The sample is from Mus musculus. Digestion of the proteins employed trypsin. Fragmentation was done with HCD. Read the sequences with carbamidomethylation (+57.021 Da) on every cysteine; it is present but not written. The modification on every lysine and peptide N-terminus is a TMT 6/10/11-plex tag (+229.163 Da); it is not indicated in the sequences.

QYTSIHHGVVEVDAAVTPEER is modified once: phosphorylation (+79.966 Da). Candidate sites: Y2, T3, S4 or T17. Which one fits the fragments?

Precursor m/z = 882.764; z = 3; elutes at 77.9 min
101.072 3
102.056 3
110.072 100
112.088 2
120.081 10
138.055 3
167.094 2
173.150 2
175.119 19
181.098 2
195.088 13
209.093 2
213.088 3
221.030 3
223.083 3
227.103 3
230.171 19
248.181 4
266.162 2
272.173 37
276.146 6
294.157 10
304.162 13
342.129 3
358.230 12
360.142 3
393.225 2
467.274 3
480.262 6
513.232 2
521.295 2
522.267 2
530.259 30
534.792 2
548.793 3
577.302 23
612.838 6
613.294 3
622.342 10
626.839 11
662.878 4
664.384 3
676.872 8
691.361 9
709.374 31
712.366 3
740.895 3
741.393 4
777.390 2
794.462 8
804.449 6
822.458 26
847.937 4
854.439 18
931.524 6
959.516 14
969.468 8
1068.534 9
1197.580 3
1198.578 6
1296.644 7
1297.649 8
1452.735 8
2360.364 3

The answer is T17, corresponding to QYTSIHHGVVEVDAAVT[+79.9663]PEER. Ion(s) b8^2 at 577.302, b4 at 709.374 and b5 at 822.458: match for T17, no match for S4. Agreement with b8^2 at 577.302, b4 at 709.374 and b5 at 822.458 is found for T17 but not for T3. Checked against b8^2 at 577.302, b4 at 709.374 and b5 at 822.458: T17 fits, no fit for Y2.

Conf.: 99%
Explained peaks: 101.072 imm Q, 102.056 imm E, 110.072 imm H, 112.088 imm R-17, 167.094 internal HG-28, 175.119 y1, 195.088 internal HG, 209.093 internal PE-18, 227.103 internal PE, 230.171 cleaved tag, 294.157 internal HGV, 304.162 y2, 358.230 b1, 393.225 internal HGVV, 480.262 b6^2, 513.232 y4-17, 521.295 b2, 530.259 y4, 548.793 b7^2, 577.302 b8^2, 613.294 y5-98, 622.342 b3, 626.839 b9^2, 691.361 b4-18, 709.374 b4, 712.366 y6-98, 740.895 b11^2, 741.393 b11^2 M+1, 794.462 a5, 804.449 b5-18, 822.458 b5, 847.937 b13^2, 854.439 y8-98, 931.524 a6, 959.516 b6, 969.468 y17^2, 1068.534 y10-98, 1197.580 y11-98, 1296.644 y12-98, 1297.649 y12-98 M+1, 1452.735 y14-98